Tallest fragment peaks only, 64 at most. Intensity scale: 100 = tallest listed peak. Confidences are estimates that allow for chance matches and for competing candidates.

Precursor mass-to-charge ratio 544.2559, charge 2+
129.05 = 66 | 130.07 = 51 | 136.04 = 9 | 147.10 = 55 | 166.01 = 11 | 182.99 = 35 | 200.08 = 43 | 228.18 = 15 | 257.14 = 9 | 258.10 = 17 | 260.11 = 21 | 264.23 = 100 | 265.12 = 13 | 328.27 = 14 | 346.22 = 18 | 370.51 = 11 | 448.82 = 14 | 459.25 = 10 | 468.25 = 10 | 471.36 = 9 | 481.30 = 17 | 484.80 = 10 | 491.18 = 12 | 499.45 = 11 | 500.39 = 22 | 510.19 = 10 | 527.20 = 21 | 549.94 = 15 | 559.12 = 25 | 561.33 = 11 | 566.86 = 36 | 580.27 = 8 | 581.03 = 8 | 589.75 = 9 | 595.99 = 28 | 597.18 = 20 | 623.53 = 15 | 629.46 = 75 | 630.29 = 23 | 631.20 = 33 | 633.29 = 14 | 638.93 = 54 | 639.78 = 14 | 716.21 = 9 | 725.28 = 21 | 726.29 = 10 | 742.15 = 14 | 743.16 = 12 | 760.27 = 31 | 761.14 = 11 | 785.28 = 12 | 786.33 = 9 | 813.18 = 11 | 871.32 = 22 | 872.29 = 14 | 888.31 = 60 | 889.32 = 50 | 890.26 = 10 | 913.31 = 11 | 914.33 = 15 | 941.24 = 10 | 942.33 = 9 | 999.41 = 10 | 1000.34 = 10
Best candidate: QAKK[Acetyl]MMT[Phospho]K (80%); else QAK[Acetyl]KMMT[Phospho]K (15%)
Fragment ions, assuming the first:
147.10	y1
459.25	y3
760.27	y5
888.31	y6
200.08	b2
328.27	b3
629.46	b5
129.05	y1-18
871.32	y6-17
182.99	b2-17
481.30	b4-17
471.36	b7^2+ or y7-18^2+
630.29	b5 isotope
761.14	y5 isotope
872.29	y6-17 isotope

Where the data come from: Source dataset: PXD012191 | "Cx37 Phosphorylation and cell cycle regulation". The sample derives from Mus musculus. Sample details: strain: iRin37-WT (rat insulinoma cell line); material: cells, immunoprecipitated Cx37 gel band; genotype: doxycycline-inducible wild type Cx37; time: 24 h doxycycline induction; extract: Cx37 immunoprecipitation, in-gel trypsin digest. Instrument | Orbitrap Fusion Lumos. Fragment m/z values are accurate only to about 0.5.